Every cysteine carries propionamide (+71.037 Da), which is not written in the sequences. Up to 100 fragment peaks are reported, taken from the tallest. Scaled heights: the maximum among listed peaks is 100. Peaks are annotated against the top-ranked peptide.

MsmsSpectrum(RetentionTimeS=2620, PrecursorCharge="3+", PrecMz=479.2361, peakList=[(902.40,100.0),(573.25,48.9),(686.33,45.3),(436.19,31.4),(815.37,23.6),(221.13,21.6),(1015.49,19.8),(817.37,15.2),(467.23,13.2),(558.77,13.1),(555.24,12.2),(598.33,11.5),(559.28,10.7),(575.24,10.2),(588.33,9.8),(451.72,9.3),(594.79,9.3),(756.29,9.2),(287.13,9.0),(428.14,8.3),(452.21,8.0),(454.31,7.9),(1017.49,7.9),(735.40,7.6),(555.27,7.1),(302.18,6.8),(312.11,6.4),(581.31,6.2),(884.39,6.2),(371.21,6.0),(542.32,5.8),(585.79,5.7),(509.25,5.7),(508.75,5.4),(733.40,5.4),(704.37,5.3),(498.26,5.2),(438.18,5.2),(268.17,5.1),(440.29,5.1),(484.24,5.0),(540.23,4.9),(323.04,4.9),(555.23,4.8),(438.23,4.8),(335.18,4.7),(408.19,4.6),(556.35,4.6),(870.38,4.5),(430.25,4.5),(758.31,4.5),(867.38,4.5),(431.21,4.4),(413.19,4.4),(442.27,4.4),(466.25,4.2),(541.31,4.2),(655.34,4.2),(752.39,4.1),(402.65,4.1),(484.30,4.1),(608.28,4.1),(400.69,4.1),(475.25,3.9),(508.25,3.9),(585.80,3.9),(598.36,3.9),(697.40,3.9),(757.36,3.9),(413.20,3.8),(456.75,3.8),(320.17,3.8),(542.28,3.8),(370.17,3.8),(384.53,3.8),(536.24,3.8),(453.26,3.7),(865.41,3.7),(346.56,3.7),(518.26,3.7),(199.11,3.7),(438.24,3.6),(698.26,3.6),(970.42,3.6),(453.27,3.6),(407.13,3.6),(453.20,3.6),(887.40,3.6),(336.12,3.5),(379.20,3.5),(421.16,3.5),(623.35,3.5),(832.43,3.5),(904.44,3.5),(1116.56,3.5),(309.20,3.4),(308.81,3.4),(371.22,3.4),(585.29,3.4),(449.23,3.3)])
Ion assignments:
221.13 → a2
287.13 → y4 2+
312.11 → HC internal
408.19 → y6 2+
436.19 → y3
508.25 → y8 2+
555.23 → y4-H2O
558.77 → y9 2+
573.25 → y4
686.33 → y5
815.37 → y6
884.39 → y7-H2O
902.40 → y7
1015.49 → y8
Call: TFATLSELHCDK, confident
Modifications: only the fixed ones
Chemical formula: C62H98N16O21S
Calculated monoisotopic mass: 1434.6813 Da
Precursor error: +3.6 ppm
Intensity explained: 43%
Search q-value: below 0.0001
Source protein: Hemoglobin subunit beta (HBB, P68871)
Neutral mass: 1434.686 Da
Specificity: one end was not made by the enzyme

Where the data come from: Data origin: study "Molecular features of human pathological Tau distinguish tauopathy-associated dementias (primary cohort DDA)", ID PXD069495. Sample: Homo sapiens. Conditions of this sample: material: cerebral cortex; clinical group: chronic traumatic encephalopathy; extract: sarkosyl-insoluble fraction. Enzymatic digestion was performed using trypsin. The mass spectrometer used for acquisition was timsTOF Pro.